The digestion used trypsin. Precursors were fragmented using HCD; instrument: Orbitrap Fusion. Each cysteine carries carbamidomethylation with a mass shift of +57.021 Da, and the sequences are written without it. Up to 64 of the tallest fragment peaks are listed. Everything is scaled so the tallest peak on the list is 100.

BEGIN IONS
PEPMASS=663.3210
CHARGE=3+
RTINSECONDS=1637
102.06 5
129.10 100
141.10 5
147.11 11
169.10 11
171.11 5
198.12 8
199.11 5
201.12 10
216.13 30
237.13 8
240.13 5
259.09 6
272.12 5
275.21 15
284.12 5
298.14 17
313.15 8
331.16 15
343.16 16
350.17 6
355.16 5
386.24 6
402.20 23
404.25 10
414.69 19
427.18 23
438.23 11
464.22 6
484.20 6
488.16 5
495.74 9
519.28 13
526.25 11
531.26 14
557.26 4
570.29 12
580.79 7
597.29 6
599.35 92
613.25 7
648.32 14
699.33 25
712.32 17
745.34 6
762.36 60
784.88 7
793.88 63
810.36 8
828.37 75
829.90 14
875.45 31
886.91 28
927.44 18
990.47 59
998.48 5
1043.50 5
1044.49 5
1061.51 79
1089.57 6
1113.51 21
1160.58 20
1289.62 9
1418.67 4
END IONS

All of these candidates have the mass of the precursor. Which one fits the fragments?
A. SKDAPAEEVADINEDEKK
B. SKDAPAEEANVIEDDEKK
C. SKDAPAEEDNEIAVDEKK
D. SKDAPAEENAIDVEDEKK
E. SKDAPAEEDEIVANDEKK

Candidate A, SKDAPAEEVADINEDEKK. Series b and y, matched ions: 31 for A, 18 for B, 18 for C, 19 for D and 18 for E.

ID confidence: very high
Peak labels: Imm-E (102.06) | y_1-H2O (129.10) | AP-CO internal (141.10) | y_1 (147.11) | AP internal (169.10) | VA internal (171.11) | b_2-H2O (198.12) | b_2-NH3 (199.11) | b_2 (216.13) | APA internal (240.13) | EE internal (259.09) | y_2 (275.21) | DAP internal (284.12) | PAE internal (298.14) | b_3-H2O (313.15) | b_3 (331.16) | DIN internal (343.16) | b_7++ (350.17) | DAPA internal (355.16) | y_3-H2O (386.24) | b_4 (402.20) | y_3 (404.25) | b_8++ (414.69) | PAEE internal (427.18) | y_7++ (438.23) | b_9++ (464.22) | NEDE internal (488.16) | y_8++ (495.74) | y_4 (519.28) | PAEEV internal (526.25) | y_9++ (531.26) | b_11++ (557.26) | b_6 (570.29) | y_10++ (580.79) | PAEEVA internal (597.29) | y_5 (648.32) | b_7 (699.33) | y_6-NH3 (745.34) | y_6 (762.36) | y_14-H2O++ (784.88) | y_14++ (793.88) | b_8-H2O (810.36) | b_8 (828.37) | y_7 (875.45) | y_16++ (886.91) | b_9 (927.44) | y_8 (990.47) | b_10 (998.48) | y_9-H2O (1043.50) | y_9-NH3 (1044.49) | y_9 (1061.51) | b_11 (1113.51) | y_10 (1160.58) | y_11 (1289.62) | y_12 (1418.67)